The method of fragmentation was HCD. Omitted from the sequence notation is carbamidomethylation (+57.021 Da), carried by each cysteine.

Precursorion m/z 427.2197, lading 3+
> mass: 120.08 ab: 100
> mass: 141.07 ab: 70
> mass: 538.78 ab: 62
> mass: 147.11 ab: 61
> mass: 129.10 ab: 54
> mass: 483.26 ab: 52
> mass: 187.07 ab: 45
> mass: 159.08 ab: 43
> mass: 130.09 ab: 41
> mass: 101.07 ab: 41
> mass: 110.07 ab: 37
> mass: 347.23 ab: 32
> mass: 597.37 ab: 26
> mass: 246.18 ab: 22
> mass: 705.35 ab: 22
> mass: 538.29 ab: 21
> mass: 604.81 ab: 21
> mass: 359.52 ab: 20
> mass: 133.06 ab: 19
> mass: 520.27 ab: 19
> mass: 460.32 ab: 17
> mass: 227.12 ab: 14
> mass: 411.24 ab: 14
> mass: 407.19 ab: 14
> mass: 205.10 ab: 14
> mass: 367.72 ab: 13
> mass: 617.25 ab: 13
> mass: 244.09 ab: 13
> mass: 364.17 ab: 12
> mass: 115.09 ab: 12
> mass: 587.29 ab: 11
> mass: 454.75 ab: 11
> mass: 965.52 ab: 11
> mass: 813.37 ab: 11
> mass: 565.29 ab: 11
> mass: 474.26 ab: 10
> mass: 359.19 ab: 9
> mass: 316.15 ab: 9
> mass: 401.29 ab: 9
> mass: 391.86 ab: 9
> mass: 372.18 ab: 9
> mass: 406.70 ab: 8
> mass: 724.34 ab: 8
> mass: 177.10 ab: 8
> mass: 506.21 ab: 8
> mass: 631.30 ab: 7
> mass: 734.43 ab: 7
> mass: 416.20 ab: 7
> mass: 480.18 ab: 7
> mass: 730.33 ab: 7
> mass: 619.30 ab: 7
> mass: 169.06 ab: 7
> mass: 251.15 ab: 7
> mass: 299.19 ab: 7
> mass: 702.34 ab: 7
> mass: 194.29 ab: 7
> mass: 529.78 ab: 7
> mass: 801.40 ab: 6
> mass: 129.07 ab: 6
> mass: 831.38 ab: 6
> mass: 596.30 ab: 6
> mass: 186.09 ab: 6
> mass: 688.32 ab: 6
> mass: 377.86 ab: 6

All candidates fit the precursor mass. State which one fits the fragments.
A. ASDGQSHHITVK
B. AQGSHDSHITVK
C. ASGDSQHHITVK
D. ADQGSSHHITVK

Candidate D. b and y ions matched: 11 for A, 7 for B, 10 for C and 14 for D.

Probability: 99%
Peak labels:
ion	m/z
y10-NH3++	538.78
y1+	147.11
y1-H2O+	129.10
y9++	483.26
b2+	187.07
a2+	159.08
y1-NH3+	130.09
immonium Q	101.07
immonium H	110.07
y3+	347.23
y5+	597.37
y2+	246.18
y10-H2O++	538.29
y11++	604.81
y4+	460.32
y7++	411.24
y6++	367.72
DQ internal	244.09
y8++	454.75
y9+	965.52
y9-H2O++	474.26
y6+	734.43
b2-H2O+	169.06
HI internal	251.15
y5++	299.19
QG internal	186.09